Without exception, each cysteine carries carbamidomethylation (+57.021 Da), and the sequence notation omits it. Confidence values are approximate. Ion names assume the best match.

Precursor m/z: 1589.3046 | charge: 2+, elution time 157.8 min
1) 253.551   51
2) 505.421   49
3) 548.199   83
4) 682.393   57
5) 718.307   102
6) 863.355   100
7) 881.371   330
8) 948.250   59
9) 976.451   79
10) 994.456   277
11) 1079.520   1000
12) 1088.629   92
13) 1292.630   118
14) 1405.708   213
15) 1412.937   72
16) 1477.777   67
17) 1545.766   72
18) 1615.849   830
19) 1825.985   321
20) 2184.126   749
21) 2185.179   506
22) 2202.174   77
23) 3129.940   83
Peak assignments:
1079.520  y10
1292.630  y12
1405.708  y13
1615.849  y15
1825.985  y17
881.371  b8
994.456  b9
863.355  b8-H2O
976.451  b9-H2O
Best hit: YGITDEMALPFNPIPIINVPGYGDLCAVK (0.90)
Modifications: only the fixed ones
Chemical formula: C146H225N33O42S2
Monoisotopic mass: 3176.5926 Da
Precursor mass error: +0.6 ppm
Share of listed intensity explained: 61%
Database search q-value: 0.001
Organism: Nematostella vectensis

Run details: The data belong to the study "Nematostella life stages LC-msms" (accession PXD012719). Origin (species): Nematostella vectensis. The digest was prepared with trypsin. The measurements used Q Exactive as the mass spectrometer and HCD for fragmentation.